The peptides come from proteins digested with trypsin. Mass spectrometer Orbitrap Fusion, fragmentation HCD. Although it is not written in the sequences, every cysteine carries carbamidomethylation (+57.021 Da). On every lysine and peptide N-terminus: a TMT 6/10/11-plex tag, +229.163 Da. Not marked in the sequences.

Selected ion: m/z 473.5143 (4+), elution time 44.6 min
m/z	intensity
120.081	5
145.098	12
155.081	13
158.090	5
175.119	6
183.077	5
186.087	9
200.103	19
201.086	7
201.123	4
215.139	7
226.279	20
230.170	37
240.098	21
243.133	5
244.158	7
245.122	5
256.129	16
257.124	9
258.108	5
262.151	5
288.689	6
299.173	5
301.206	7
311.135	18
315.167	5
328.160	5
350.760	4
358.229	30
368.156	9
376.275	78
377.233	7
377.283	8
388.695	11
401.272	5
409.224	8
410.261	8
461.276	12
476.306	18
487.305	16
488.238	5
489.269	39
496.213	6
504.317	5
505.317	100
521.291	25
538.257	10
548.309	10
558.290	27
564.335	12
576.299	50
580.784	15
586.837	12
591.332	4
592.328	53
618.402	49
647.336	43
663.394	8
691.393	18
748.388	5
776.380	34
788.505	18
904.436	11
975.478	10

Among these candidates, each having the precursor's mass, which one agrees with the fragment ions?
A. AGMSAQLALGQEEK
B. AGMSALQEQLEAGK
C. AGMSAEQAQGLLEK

C

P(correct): 99%
Peak identities: 158.090 = internal-QG-CO | 183.077 = internal-AE-H2O | 186.087 = internal-QG | 200.103 = internal-QA | 201.086 = internal-AE | 215.139 = internal-LE-CO | 230.170 = whole tag | 240.098 = internal-EQ-H2O | 243.133 = internal-LE | 244.158 = y(2)-H2O++ | 257.124 = internal-AQG | 258.108 = internal-EQ | 299.173 = internal-QGL | 301.206 = b(1) | 328.160 = internal-QAQ | 358.229 = b(2) | 376.275 = y(1) | 461.276 = a(3) | 487.305 = y(2)-H2O | 489.269 = b(3) | 505.317 = y(2) | 558.290 = b(4)-H2O | 576.299 = b(4) | 618.402 = y(3) | 647.336 = b(5) | 748.388 = a(6) | 776.380 = b(6) | 788.505 = y(5) | 904.436 = b(7) | 975.478 = b(8)